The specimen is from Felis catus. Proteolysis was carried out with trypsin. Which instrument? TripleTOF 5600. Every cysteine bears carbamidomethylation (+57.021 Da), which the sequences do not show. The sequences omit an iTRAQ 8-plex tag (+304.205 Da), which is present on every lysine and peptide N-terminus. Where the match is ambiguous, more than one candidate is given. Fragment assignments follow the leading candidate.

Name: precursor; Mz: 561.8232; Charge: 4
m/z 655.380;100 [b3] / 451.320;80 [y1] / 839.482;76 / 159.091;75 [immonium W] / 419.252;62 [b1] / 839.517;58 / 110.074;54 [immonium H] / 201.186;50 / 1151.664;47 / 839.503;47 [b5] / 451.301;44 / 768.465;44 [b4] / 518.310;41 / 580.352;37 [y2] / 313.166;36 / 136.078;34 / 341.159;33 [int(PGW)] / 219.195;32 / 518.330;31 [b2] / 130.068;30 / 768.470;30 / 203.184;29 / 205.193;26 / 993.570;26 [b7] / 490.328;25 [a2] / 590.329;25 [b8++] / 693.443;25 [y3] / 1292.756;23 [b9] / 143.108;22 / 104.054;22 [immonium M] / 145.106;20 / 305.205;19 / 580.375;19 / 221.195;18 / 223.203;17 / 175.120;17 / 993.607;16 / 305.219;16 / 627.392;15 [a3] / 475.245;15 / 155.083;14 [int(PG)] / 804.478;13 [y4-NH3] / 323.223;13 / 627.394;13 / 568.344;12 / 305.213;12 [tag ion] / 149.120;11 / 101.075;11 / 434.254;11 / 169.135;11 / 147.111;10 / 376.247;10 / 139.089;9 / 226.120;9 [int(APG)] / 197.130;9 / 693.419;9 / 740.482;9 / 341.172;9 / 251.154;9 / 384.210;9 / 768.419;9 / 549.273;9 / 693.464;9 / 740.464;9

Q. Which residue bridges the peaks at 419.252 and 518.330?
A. The two peaks differ by 99.078; this matches valine (V), residue mass 99.068.

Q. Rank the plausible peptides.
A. NVHLAPGWLMQLEK [very high, 99%]

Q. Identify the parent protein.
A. AAA+ ATPase domain-containing protein (DYNC1H1, A0ABI7XU61), residues 4098 to 4111.